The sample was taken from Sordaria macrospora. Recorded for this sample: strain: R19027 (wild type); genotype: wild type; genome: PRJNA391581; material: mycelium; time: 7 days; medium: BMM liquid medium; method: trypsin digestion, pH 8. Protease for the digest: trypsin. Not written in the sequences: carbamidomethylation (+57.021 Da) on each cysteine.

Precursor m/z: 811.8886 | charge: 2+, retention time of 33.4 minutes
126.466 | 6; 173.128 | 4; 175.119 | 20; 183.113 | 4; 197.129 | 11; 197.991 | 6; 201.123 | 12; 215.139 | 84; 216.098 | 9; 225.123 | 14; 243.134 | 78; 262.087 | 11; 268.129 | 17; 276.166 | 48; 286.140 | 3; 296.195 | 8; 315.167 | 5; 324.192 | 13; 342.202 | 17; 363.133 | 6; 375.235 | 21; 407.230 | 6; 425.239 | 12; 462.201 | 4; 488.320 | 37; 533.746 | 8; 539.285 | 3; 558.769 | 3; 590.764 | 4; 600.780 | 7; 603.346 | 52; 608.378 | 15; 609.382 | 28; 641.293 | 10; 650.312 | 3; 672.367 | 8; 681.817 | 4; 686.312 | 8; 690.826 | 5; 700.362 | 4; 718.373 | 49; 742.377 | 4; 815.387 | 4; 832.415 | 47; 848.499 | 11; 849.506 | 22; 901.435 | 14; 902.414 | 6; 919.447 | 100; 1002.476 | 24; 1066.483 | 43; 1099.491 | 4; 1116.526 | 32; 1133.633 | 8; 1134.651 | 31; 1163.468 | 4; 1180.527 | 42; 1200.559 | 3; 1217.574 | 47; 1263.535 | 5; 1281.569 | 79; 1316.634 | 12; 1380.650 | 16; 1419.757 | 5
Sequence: EIVTNM[Oxidation]SNN[Deamidated]DLVTR
How sure: firm, 98%
Modifications: oxidation on M6 and deamidation on N9
Calculated monoisotopic mass: 1621.7618 Da
Precursor mass error: +0.6 ppm
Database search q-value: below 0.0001
Protein's organism: Sordaria macrospora
Neutral mass: 1621.763 Da
Annotated peaks:
internal VT-CO: 173.128
y1: 175.119
internal VT-H2O: 183.113
internal VT: 201.123
a2: 215.139
internal TN: 216.098
b2-H2O: 225.123
b2: 243.134
internal NM[Oxidation]: 262.087
y2: 276.166
internal VTN: 315.167
b3-H2O: 324.192
b3: 342.202
internal TNM[Oxidation]: 363.133
y3: 375.235
b4-H2O: 425.239
internal VTNM[Oxidation]: 462.201
y4: 488.320
y9++: 533.746
b5-H2O: 539.285
y10-CH4SO++: 558.769
y10++: 590.764
y5: 603.346
y11++: 641.293
y12-H2O++: 681.817
b6-H2O: 686.312
y12++: 690.826
y6-H2O: 700.362
y6: 718.373
y7-NH3: 815.387
y7: 832.415
y8-H2O: 901.435
y8-NH3: 902.414
y8: 919.447
y9: 1066.483
y10-CH4SO: 1116.526
y10: 1180.527
y11-CH4SO: 1217.574
y11: 1281.569
y12: 1380.650